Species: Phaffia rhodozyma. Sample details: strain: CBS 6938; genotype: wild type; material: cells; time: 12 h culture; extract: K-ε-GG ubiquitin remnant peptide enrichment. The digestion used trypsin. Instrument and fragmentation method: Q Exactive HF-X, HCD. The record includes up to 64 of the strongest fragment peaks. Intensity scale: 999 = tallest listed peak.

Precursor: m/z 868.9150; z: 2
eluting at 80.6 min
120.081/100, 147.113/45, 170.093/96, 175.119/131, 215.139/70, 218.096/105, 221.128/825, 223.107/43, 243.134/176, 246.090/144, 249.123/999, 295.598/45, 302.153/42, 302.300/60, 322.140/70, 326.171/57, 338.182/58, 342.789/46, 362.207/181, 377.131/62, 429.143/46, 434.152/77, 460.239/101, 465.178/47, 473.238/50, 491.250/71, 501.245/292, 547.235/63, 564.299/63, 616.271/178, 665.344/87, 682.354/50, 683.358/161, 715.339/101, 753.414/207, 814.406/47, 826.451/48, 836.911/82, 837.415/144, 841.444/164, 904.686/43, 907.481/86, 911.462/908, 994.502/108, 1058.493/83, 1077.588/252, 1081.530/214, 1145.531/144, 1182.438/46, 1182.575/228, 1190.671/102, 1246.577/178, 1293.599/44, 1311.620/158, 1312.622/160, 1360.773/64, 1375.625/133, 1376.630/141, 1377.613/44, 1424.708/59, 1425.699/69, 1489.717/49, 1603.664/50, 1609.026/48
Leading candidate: TFIETSM(ox)PVVDYYR, probability 99%
Mods: oxidation on M7; Explained intensity: 69%; Cleavages seen: 12 of 13; From protein: Uridylate kinase (A0A0F7SRV9); Position in protein: 171-184; Measured neutral mass: 1735.815 Da
Ions assigned: 175.12 -> y(1); 338.18 -> y(2); 501.25 -> y(3); 616.27 -> y(4); 715.34 -> y(5); 814.41 -> y(6); 911.46 -> y(7); 1058.49 -> y(8); 1145.53 -> y(9); 1246.58 -> y(10); 1375.63 -> y(11); 249.12 -> b(2); 362.21 -> b(3); 491.25 -> b(4); 994.50 -> y(8)-CH4SO; 1081.53 -> y(9)-CH4SO; 1182.58 -> y(10)-CH4SO; 1311.62 -> y(11)-CH4SO; 1424.71 -> y(12)-CH4SO; 473.24 -> b(4)-H2O; 221.13 -> a(2); 836.91 -> p-CH4SO++; 215.14 -> internal IE-CO; 243.13 -> internal IE; 120.08 -> F immonium; 837.42 -> p-CH4SO++ isotope; 1312.62 -> y(11)-CH4SO isotope; 1376.63 -> y(11) isotope; 1425.70 -> y(12)-CH4SO isotope